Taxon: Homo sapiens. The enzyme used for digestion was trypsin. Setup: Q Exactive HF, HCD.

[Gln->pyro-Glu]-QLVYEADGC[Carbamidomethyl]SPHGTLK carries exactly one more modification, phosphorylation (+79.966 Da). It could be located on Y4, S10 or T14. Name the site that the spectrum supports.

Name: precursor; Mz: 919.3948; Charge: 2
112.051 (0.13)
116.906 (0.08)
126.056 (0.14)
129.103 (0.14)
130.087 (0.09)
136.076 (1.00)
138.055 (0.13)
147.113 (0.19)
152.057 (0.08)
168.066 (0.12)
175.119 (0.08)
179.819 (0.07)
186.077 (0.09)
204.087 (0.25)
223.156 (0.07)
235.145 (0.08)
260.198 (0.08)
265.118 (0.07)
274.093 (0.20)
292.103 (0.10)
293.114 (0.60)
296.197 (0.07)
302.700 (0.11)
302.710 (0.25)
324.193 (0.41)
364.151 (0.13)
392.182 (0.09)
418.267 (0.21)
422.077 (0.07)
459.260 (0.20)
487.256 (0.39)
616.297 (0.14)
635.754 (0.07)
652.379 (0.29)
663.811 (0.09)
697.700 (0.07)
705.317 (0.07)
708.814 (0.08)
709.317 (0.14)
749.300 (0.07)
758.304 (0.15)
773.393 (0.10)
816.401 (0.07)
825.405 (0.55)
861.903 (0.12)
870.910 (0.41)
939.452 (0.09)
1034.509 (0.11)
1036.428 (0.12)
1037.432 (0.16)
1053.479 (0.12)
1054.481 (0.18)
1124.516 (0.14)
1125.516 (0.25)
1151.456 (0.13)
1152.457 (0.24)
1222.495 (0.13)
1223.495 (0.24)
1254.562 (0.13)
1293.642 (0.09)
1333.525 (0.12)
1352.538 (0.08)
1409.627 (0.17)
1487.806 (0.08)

Agreement with y_4 at 418.267 and y_6 at 652.379 is found for S10 but not for T14. The ion evidence from b_4 at 487.256, b_5 at 616.297 and y_11 at 1222.495 matches a modified S10 and not a modification on Y4. The modified residue is S10: [Gln->pyro-Glu]-QLVYEADGC[Carbamidomethyl]S[Phospho]PHGTLK.

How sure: very high, 99%
Peak identities: 136.076 = immonium Y, 324.193 = b_3, 487.256 = b_4, 652.379 = y_6, 418.267 = y_4, 459.260 = a_4, 147.113 = y_1, 616.297 = b_5, 1124.516 = y_11-98, 129.103 = y_1-18, 1222.495 = y_11, 364.151 = int(YEA), 1151.456 = y_10, 1053.479 = y_10-98, 1036.428 = y_9, 1333.525 = y_12-18, 130.087 = y_1-17, 392.182 = int(VYE), 708.814 = y_13-98^2+, 260.198 = y_2, 296.197 = a_3